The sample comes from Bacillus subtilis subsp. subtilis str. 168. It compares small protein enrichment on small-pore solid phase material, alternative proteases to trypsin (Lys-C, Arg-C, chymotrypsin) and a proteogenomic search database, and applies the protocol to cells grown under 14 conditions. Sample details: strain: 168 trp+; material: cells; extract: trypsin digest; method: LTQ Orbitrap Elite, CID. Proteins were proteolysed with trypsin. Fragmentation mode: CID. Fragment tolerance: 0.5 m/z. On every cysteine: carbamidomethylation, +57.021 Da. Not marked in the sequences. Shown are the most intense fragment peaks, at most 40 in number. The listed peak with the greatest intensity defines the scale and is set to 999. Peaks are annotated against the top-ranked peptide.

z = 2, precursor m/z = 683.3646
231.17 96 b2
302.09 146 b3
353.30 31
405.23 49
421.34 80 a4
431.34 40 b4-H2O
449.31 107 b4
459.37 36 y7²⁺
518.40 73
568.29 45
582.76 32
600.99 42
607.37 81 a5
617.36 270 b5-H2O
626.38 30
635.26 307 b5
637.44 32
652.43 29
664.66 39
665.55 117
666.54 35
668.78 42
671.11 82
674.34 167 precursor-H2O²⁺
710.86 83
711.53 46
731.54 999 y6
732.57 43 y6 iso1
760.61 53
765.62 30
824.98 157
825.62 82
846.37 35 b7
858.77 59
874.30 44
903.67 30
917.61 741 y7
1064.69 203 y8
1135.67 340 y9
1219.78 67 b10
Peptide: TEAFWPNFLLK (prob. 99%)
Molecular formula: C68H96N14O16 | Theoretical neutral mass: 1364.7129 Da | Intensity explained: 75% | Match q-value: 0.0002 | Species: Bacillus subtilis | Observed mass: 1364.715 Da